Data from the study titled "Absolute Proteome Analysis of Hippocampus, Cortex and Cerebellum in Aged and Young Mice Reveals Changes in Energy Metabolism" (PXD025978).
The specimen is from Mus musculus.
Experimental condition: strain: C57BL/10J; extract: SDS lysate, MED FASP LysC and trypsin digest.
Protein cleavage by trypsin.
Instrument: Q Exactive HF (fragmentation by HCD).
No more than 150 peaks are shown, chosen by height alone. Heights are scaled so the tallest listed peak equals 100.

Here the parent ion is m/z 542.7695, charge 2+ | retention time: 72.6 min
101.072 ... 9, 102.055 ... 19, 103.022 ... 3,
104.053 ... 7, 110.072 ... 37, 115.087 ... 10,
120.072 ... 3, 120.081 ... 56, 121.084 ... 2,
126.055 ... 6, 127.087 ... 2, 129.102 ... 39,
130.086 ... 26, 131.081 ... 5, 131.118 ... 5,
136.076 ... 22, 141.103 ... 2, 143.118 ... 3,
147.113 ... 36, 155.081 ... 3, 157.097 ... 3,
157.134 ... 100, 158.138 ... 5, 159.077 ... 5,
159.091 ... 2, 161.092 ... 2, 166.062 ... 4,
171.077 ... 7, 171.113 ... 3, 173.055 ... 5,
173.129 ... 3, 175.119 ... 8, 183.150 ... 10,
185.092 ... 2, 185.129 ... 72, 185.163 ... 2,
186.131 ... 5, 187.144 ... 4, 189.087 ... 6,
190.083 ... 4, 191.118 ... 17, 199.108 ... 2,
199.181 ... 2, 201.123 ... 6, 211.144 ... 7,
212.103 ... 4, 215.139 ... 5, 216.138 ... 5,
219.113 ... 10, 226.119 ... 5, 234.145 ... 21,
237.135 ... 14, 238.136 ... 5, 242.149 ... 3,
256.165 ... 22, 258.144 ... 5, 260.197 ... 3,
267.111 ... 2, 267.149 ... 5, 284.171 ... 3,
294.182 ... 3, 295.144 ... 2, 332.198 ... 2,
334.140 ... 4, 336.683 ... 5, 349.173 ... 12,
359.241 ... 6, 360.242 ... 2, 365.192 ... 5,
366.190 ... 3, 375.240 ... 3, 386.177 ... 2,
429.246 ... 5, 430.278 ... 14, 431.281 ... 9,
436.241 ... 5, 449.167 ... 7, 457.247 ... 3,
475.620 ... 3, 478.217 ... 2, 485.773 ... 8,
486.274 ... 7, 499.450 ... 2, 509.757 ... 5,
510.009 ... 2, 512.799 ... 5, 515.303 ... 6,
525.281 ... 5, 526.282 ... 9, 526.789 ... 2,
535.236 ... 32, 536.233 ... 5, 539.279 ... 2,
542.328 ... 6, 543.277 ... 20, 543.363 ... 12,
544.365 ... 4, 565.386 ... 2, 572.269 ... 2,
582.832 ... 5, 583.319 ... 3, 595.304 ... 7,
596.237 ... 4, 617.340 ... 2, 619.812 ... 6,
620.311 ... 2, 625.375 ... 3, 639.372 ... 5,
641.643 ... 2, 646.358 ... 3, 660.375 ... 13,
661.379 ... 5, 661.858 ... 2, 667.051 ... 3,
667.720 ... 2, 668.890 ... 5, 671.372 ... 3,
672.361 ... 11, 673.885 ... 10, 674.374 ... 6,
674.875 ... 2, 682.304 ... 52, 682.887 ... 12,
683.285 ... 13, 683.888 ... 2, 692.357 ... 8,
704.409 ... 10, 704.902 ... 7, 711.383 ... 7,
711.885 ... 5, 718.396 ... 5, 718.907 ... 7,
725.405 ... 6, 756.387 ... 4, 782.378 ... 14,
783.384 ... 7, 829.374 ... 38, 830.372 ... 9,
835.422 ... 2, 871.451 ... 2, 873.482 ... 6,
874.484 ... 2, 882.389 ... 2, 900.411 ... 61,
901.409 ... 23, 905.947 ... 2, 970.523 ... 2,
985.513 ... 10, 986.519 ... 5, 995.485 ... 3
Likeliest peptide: ALAFFGEDSK
Assignment confidence: 0.99
Formula: C50H73N11O16
Calculated mass: 1083.5237 Da
Precursor error: +0.7 ppm
Intensity explained: 50%
Backbone bonds with an ion: 8 of 9
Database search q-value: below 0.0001
Species: Mus musculus
Measured neutral mass: 1083.524 Da
Interpreted peaks: 147.113 [y1]; 234.145 [y2]; 349.173 [y3]; 478.217 [y4]; 535.236 [y5]; 682.304 [y6]; 829.374 [y7]; 900.411 [y8]; 185.129 [b2]; 256.165 [b3]; 129.102 [y1-18]; 130.086 [y1-17]; 995.485 [y9-18]; 157.134 [a2]; 191.118 [internal AF-28]; 219.113 [internal AF]; 267.149 [internal FF-28]; 295.144 [internal FF]; 332.198 [internal LAF]; 334.140 [internal FGE]; 449.167 [internal FGED]; 102.055 [imm. E]; 120.081 [imm. F]; 121.084 [imm. F iso1]; 158.138 [a2 iso1]; 186.131 [b2 iso1]; 830.372 [y7 iso1]; 901.409 [y8 iso1]
Looks chimeric with: VHQLETQNRALEAELAALR, 4+, precursor 541.30. Ions: 175.119 [y1]; 237.135 [b2]; 359.241 [y3]; 365.192 [b3]; 430.278 [y4]; 543.363 [y5]